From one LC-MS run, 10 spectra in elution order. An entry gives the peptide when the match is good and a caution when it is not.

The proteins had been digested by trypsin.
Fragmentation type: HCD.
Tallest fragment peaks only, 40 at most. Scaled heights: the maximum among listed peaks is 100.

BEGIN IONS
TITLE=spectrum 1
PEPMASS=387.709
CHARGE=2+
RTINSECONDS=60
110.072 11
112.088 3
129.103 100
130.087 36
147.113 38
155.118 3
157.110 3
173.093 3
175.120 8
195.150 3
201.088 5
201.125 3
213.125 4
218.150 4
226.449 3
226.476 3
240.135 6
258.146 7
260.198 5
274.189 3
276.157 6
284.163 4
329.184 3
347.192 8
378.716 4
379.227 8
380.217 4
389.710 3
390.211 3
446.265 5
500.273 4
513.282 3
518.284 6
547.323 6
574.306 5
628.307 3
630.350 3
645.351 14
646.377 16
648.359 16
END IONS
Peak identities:
147.11  y1 +K
276.16  y2 +E
347.19  y3 +A
628.31  b6
129.10  y1-H2O
130.09  y1-NH3
258.15  y2-H2O
329.18  y3-H2O
112.09  Imm-R-NH3
Proposed peptide: RAAEAEK (confidence 35%)

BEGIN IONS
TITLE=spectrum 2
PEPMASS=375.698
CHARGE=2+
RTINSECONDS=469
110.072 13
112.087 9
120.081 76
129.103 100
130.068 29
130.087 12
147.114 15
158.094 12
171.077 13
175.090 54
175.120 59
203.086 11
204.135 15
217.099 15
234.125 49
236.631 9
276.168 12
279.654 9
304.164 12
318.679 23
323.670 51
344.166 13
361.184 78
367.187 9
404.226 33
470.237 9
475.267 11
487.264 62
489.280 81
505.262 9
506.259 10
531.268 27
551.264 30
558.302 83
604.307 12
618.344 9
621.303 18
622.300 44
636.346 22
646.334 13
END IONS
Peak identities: no ion series assigned
Proposed peptide: no reliable match

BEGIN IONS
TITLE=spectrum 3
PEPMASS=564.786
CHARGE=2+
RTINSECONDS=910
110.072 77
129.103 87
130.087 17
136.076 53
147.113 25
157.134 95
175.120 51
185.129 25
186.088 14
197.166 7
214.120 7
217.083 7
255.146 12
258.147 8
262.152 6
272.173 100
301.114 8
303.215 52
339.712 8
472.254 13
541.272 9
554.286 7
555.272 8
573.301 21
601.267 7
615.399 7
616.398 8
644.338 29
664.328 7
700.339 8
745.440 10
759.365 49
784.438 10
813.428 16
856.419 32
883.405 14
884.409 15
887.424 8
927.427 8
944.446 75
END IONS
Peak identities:
175.12  y1 +R
887.42  y8
944.45  y9 +G
185.13  b2 +LA
927.43  y9-NH3
157.13  a2
Proposed peptide: LAGAQPEESAR (confidence 60%); else LAGQAPEESAR (confidence 10%)
These differ by one swap of neighbours.

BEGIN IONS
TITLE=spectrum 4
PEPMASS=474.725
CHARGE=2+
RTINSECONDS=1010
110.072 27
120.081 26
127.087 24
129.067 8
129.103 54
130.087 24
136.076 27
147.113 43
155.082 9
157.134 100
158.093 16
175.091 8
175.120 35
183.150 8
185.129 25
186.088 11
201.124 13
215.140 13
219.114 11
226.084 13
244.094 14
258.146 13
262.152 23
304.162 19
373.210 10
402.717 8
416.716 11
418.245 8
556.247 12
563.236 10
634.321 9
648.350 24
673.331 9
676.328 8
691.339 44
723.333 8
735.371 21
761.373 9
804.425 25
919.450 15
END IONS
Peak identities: no ion series assigned
Proposed peptide: no reliable match

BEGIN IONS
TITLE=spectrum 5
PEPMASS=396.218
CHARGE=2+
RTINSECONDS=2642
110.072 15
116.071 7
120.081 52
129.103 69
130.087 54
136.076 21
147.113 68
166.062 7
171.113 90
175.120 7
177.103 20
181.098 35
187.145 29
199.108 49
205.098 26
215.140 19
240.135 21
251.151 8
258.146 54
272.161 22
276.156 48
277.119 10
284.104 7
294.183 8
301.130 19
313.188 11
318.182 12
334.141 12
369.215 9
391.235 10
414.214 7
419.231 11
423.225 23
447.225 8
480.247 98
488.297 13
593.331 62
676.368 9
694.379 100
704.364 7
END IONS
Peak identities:
147.11  y1 +K
276.16  y2 +E
423.23  y3 +F
215.14  b2 +TL
272.16  b3 +G
369.22  b4 +P
129.10  y1-H2O
130.09  y1-NH3
258.15  y2-H2O
187.15  a2
120.08  Imm-F
Proposed peptide: TLGPFEK (confidence 75%)

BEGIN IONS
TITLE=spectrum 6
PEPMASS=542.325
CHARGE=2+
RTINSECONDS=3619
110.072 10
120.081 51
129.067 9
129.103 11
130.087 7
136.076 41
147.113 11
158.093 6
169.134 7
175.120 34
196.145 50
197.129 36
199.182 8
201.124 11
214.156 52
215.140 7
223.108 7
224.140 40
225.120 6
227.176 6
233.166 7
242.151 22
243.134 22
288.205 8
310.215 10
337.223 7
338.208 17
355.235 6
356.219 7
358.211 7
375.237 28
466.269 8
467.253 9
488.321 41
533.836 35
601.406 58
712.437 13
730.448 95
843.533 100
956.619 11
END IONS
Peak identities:
147.11  y1 +K
129.10  y1-H2O
130.09  y1-NH3
223.11  a2
120.08  Imm-F
136.08  Imm-Y
Proposed peptide: YSLIFVITK (confidence 20%); else QLLPQSQLR as its M+1 isotope (confidence 15%)
More than one sequence is compatible with the scan.

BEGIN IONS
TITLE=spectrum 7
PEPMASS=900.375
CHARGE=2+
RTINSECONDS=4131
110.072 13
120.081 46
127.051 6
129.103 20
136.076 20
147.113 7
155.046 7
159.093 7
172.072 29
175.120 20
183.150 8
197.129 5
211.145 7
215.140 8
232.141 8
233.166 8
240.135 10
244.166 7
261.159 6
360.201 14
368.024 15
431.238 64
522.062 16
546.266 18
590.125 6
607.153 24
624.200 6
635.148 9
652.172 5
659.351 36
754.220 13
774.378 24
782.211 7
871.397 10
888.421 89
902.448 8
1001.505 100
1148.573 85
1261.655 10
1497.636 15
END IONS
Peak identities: no ion series assigned
Proposed peptide: unassigned

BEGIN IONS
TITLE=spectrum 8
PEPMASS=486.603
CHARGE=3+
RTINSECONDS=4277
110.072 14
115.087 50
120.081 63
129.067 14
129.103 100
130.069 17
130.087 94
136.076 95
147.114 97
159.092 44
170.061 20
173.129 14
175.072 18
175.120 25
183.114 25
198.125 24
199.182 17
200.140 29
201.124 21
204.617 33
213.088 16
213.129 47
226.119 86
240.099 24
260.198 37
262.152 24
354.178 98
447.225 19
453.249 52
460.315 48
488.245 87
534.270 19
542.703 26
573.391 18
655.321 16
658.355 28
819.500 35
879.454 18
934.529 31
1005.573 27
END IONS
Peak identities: no ion series assigned
Proposed peptide: none found

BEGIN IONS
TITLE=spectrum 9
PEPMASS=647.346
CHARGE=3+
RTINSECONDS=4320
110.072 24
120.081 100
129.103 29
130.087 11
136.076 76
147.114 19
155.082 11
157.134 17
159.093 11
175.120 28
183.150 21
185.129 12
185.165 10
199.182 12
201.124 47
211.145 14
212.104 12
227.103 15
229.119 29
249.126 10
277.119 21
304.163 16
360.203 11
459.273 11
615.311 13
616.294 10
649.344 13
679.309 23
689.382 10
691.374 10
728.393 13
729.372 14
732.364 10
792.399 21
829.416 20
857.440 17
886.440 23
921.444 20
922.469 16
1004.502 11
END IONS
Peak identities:
175.12  y1 +R
732.36  y7
829.42  y8 +P
886.44  y9 +G
729.37  b8
Proposed peptide: MDAAGVALVLIGPGSVDQAR (confidence 90%)
Elemental formula: C83H142N24O27S
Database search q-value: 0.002
Order taken from the database: M1-L8, V9-I11, G14-A19

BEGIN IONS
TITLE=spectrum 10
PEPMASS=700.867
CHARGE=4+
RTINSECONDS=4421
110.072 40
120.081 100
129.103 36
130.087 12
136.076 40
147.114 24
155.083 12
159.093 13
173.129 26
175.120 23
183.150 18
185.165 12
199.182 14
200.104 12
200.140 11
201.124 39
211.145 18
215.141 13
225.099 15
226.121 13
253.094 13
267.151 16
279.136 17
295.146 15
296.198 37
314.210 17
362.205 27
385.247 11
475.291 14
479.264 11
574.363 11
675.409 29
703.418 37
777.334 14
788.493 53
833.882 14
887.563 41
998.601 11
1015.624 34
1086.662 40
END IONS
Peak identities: no ion series assigned
Proposed peptide: no peptide assigned